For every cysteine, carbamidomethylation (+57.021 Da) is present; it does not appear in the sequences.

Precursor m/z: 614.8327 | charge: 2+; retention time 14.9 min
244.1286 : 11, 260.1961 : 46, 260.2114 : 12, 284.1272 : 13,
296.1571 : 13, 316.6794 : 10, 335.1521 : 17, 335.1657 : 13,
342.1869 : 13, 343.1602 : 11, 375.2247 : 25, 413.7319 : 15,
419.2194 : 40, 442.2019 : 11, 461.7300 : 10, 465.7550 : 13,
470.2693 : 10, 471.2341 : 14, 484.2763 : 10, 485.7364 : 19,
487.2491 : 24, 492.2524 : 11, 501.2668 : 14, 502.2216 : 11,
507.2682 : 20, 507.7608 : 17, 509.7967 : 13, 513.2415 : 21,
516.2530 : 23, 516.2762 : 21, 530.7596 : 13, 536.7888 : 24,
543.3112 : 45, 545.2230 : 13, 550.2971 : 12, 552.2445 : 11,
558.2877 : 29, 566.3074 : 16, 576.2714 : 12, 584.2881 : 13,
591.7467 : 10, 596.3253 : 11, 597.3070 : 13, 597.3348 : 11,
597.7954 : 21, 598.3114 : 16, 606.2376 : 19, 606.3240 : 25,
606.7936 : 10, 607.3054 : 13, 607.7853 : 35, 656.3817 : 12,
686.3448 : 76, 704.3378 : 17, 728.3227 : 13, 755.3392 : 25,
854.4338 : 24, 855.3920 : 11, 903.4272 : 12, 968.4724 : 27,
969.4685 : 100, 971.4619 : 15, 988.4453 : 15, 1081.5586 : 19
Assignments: y2+ +LK = 260.20 | y3+ +D = 375.22 | y5+ +PA = 543.31 | y9++ = 507.76 | y10++ +T = 558.29 | b6+ = 686.34 | b8+ +PA = 854.43 | b9+ +D = 969.47 | b6-NH3++ = 335.17
Interpretation: ITAERN[+0.9840]PADLK
Confidence: 95%
Modified residues: deamidation on N6; Molecular formula: C52H89N15O19; Mass error: +4.0 ppm; Share of listed intensity explained: 30%; Backbone bonds with an ion: 5 of 10; Order not fixed by the main ion series: A3-N6, P7-A8, L10-K11

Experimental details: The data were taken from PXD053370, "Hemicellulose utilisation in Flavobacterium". The biological source of the sample is Flavobacterium sp. F52. Sample details: material: whole cells; medium: minimal A medium with glucose. Proteins were cut into peptides with trypsin. The data come from Orbitrap Fusion.